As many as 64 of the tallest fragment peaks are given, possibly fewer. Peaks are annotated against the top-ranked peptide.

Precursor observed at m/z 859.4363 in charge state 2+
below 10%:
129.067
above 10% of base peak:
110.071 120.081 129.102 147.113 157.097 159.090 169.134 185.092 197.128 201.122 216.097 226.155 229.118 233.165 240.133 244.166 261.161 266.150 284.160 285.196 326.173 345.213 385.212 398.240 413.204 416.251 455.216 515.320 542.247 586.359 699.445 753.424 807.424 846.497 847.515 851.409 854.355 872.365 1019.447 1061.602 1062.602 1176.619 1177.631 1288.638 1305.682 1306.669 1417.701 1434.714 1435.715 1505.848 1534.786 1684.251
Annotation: 147.113 -> y1 +K, 244.166 -> y2 +P, 345.213 -> y3 +T, 416.251 -> y4 +A, 515.320 -> y5 +V, 586.359 -> y6 +A, 699.445 -> y7 +L, 846.497 -> y8 +F, 1061.602 -> y10 +SQ, 1176.619 -> y11 +D, 1305.682 -> y12 +E, 1434.714 -> y13 +E, 185.092 -> b2 +SP, 284.160 -> b3 +V, 413.204 -> b4 +E, 542.247 -> b5 +E, 872.365 -> b8 +DSQ, 1019.447 -> b9 +F, 129.102 -> y1-H2O, 226.155 -> y2-H2O, 398.240 -> y4-H2O, 1288.638 -> y12-NH3, 1417.701 -> y13-NH3, 266.150 -> b3-H2O, 854.355 -> b8-H2O, 157.097 -> a2, 385.212 -> a4, 169.134 -> int. PV-CO, 197.128 -> int. PV, 201.122 -> int. VE-CO, 216.097 -> int. SQ, 229.118 -> int. VE, 233.165 -> int. FL-CO, 261.161 -> int. FL, 326.173 -> int. PVE, 455.216 -> int. PVEE, 120.081 -> imm. F
Peptide call: SPVEEDSQFLAVATPK
Confidence in the match: 99%
Modified residues: none
Elemental formula: C76H120N18O27
Bond coverage: 13 of 15
Organism: Toxoplasma gondii
Residues whose order the peaks leave open: S1-P2, S7-Q8

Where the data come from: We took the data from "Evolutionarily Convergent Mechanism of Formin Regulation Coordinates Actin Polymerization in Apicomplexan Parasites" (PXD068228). This sample is of Toxoplasma gondii ME49 origin. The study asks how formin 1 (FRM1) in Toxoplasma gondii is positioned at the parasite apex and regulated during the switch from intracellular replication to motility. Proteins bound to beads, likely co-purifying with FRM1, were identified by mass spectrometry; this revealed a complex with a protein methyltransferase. The peptides come from proteins digested with trypsin. Spectrometer: Orbitrap Eclipse.